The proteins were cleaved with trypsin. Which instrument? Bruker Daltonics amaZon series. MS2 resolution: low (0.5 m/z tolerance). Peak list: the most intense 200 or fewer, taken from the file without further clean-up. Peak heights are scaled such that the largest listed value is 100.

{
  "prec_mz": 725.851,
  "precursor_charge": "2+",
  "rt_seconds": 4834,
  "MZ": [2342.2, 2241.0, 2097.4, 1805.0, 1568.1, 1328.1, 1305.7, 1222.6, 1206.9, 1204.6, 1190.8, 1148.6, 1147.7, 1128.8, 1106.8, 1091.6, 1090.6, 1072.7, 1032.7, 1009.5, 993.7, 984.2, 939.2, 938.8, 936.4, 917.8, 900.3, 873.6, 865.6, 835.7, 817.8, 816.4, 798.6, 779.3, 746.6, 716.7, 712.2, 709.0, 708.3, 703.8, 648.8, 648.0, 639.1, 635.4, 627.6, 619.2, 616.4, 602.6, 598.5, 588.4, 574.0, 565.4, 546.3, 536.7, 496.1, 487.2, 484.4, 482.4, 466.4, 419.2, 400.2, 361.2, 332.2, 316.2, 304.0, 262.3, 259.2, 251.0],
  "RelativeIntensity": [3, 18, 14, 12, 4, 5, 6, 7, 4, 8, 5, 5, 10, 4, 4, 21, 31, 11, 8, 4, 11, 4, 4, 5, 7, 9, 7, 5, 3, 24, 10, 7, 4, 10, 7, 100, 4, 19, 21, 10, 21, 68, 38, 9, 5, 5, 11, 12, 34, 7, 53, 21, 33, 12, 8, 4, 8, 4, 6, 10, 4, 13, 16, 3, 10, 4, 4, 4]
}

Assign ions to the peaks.
304.0 = b3; 332.2 = y3; 361.2 = b4; 419.2 = y4; 487.2 = a6; 565.4 = y12-H2O 2+; 574.0 = y12 2+; 588.4 = a7; 598.5 = b7-H2O; 616.4 = b7; 635.4 = y6; 639.1 = y13-H2O 2+; 648.0 = y13 2+; 716.7 = precursor-H2O 2+; 798.6 = b9-H2O; 816.4 = b9; 835.7 = y8; 917.8 = b10; 936.4 = y9; 993.7 = y10; 1032.7 = b11; 1072.7 = y11-H2O; 1090.6 = y11; 1091.6 = y11 M+1; 1147.7 = y12; 1148.6 = y12 M+1; 1190.8 = b13

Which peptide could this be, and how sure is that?
GVFGPGTSITDSANK, probability 99%

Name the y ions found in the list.
y3, y4, y6, y8, y9, y10, y11, y12 and y13.